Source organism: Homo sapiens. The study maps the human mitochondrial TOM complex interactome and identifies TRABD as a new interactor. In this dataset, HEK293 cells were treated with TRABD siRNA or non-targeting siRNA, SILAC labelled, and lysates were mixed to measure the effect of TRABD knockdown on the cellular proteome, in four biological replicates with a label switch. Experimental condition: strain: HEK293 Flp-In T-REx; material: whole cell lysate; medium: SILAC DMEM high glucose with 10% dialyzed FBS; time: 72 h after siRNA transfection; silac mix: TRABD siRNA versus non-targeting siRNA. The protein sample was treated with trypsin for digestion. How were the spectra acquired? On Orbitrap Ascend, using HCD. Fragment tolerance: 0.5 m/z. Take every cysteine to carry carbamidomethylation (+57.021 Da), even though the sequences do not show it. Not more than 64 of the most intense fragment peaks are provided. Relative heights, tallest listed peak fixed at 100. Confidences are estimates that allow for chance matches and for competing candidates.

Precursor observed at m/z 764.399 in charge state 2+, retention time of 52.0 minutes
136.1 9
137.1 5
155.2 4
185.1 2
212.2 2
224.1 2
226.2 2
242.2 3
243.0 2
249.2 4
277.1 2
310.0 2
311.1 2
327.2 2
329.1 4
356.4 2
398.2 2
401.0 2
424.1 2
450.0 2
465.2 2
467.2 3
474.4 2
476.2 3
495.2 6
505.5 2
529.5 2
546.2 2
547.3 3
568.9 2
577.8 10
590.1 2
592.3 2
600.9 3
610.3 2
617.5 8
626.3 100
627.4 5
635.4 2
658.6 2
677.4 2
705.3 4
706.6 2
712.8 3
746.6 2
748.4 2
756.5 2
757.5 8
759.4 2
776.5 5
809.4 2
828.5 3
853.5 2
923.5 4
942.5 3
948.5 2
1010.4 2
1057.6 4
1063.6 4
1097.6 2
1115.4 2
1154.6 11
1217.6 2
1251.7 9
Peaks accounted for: y1 (155.2) | y2 (242.2) | y3 (329.1) | y4 (476.2) | y5 (547.3) | y7 (757.5) | y8 (828.5) | y9 (942.5) | y10 (1057.6) | y11 (1154.6) | y11++ (577.8) | y12 (1251.7) | y12++ (626.3) | b2 (277.1) | y2-H2O (224.1) | y12-H2O++ (617.5) | a2 (249.2) | immonium Y (136.1)
Best hit: LYPPDNAPLAFSSK(+8), 99%
Monoisotopic mass: 1526.7860 Da; Matched intensity: 63%; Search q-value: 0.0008; Organism: Homo sapiens; Stretches of unproven order: L1-Y2, P8-L9